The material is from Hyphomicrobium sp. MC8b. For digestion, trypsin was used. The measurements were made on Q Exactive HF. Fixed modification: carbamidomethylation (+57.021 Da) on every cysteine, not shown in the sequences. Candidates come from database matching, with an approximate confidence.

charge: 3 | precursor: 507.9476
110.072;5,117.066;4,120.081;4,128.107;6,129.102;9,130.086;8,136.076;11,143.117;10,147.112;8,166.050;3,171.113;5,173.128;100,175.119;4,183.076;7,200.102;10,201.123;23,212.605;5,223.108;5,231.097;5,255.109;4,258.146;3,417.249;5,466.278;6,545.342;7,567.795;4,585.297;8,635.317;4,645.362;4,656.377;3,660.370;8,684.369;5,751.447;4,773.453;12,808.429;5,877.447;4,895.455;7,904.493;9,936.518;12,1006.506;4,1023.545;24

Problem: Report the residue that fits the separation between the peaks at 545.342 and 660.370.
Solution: The spacing comes out at 115.028. That corresponds to aspartate (D), residue mass 115.027.

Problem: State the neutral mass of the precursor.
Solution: It is 1520.821 Da, since (m/z − 1.00728) × 3 gives that value.

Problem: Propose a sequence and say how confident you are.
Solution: SLVAQSYIDRIEK
Estimated probability: 0.99

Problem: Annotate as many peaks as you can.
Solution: 173.128 a2 | 1023.545 y8 | 201.123 b2 | 773.453 y6 | 936.518 y7 | 136.076 Y immonium | 200.102 int. AQ | 143.117 int. VA-28 | 129.102 y1-18 | 660.370 y5 | 130.086 y1-17 | 147.112 y1 | 545.342 y4 | 171.113 int. VA | 567.795 y9-17^2 | 258.146 y2-18

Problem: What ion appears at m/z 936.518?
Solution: m/z 936.518 is due to y7, that is, the last 7 residues (YIDRIEK), charge 1+.

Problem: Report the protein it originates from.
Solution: AAA ATPase domain-containing protein (SAMN04488557_0065, A0A1I7MTK4, Hyphomicrobium facile), residues 318 to 330 (other genes whose proteins hold it: 1).

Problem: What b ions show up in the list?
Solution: b2.

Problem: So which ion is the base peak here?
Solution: You are looking at a2 at m/z 173.128, which corresponds to the first 2 residues (SL), charge 1+, minus CO.